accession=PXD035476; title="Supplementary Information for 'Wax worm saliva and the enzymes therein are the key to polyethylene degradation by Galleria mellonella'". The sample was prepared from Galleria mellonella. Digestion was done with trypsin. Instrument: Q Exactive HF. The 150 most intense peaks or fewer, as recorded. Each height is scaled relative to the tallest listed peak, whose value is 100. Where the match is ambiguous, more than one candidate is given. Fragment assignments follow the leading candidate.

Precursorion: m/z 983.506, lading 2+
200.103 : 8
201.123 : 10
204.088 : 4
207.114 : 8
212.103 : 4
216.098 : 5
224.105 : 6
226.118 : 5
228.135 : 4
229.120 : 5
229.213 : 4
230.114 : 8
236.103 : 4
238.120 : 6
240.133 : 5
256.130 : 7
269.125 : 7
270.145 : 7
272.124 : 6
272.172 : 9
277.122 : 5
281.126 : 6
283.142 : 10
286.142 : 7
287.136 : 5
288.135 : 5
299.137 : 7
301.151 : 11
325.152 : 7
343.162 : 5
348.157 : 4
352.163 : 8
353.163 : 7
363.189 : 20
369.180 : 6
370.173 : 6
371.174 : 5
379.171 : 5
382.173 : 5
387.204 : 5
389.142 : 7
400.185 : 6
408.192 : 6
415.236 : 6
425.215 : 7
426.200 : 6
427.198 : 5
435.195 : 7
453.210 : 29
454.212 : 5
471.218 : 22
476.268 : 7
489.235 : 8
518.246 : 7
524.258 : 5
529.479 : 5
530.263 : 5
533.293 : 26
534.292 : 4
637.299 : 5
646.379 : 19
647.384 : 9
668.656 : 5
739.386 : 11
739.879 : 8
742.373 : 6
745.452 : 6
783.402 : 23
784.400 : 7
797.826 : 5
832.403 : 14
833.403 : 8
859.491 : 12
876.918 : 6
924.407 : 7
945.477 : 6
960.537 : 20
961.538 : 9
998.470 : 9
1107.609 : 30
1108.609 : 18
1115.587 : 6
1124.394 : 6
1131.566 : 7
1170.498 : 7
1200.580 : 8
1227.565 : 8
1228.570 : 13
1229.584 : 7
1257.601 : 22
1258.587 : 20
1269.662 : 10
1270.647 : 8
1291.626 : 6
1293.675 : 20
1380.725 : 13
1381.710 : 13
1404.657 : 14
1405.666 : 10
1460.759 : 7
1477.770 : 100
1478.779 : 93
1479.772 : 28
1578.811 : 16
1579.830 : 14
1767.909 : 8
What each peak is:
y3 +SEK: 363.189
y4 +L: 476.268
y5 +G: 533.293
y6 +L: 646.379
y7 +V: 745.452
y8 +N: 859.491
y9 +T: 960.537
y10 +F: 1107.609
y11 +W: 1293.675
y12 +S: 1380.725
y13 +P: 1477.770
y13++: 739.386
y14 +T: 1578.811
b3 +AGA: 200.103
b4 +S: 287.136
b6 +TT: 489.235
y13-NH3: 1460.759
b4-H2O: 269.125
b5-H2O: 370.173
b6-H2O: 471.218
internal GAS: 216.098
internal TPS: 286.142
internal PSW-H2O: 353.163
internal PSW: 371.174
y5 isotope: 534.292
y6 isotope: 647.384
y9 isotope: 961.538
y10 isotope: 1108.609
y13 isotope: 1478.779
y13 2nd isotope: 1479.772
Peptide call: AGASTTPSWFTNVLGLSEK (99%)
Mods: none
Monoisotopic mass: 1964.9844 Da
Matched intensity: 48%
Bonds covered: 14 of 18
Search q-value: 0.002
Precursor neutral mass: 1964.997 Da
Specificity: one end was not made by the enzyme
Order taken from the database: A1-A3, S17-K19